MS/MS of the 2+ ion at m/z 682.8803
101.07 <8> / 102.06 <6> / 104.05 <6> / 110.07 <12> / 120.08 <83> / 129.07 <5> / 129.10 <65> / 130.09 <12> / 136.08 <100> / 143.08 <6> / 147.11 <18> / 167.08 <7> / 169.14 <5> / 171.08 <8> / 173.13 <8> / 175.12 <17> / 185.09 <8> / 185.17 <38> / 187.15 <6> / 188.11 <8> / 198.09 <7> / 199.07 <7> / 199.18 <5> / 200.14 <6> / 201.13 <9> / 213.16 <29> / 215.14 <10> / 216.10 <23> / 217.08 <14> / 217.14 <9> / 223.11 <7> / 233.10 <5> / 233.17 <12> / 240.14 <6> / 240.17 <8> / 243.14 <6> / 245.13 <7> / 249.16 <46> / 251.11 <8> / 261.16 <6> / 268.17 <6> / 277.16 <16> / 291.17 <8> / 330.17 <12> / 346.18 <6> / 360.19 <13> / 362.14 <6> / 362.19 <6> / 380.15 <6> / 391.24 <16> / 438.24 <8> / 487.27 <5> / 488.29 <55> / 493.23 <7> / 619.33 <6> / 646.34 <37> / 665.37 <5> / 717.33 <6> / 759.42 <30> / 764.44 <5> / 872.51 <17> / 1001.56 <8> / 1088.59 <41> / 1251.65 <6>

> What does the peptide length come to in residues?
11 amino acid residues.

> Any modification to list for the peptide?
Yes, it carries deamidation on N7.

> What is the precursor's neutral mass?
It is 1363.746 Da, since (m/z − 1.00728) × 2 gives that value.

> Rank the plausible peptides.
YLTDILN(+0.98)VKER
ID confidence: 99%

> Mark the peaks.
136.08: immonium Y, 249.16: a2, 1088.59: y9, 646.34: y5, 759.42: y6, 175.12: y1, 872.51: y7, 277.16: b2, 360.19: b3-H2O, 330.17: LTD internal, 493.23: b4, 102.06: immonium E

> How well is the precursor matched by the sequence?
Using the theoretical m/z of 682.8746, one obtains an error of +8.3 ppm.

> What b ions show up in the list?
b2 and b4.

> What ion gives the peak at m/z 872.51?
m/z 872.51 is assigned as y7, that is, the last 7 residues (ILNVKER), charge 1+.